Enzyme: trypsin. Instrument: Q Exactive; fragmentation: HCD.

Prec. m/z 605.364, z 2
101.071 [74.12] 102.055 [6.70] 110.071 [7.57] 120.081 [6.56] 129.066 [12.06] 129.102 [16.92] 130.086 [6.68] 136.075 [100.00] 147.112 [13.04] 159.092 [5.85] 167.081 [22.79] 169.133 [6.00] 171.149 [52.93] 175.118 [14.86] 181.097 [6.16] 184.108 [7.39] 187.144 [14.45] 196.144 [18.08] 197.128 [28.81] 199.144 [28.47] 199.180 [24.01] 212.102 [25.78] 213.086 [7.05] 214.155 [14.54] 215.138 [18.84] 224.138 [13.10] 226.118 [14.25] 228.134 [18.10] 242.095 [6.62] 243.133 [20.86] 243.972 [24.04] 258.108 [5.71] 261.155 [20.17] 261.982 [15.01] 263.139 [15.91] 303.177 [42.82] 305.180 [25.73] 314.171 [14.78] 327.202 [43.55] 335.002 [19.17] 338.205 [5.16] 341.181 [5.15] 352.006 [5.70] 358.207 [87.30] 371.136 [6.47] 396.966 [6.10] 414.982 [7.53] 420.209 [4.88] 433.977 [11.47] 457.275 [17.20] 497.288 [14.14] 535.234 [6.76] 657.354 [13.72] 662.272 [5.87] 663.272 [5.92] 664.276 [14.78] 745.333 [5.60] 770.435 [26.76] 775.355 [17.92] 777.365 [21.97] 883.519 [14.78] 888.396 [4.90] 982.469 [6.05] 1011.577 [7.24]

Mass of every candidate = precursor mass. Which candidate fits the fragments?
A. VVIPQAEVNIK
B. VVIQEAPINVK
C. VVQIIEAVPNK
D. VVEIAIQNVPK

(C)
The counts of b and y ions that match are 3 for A, 4 for B, 10 for C and 4 for D.

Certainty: 0.99
Assignments: 358.207 y3; 101.071 immonium Q; 171.149 a2; 327.202 b3; 199.144 b2; 770.435 y7; 261.155 y2; 457.275 y4; 129.102 y1-H2O; 314.171 internal IEA; 883.519 y8; 497.288 y9-H2O^2; 657.354 y6; 147.112 y1; 1011.577 y9; 102.055 immonium E; 130.086 y1-NH3; 341.181 y3-NH3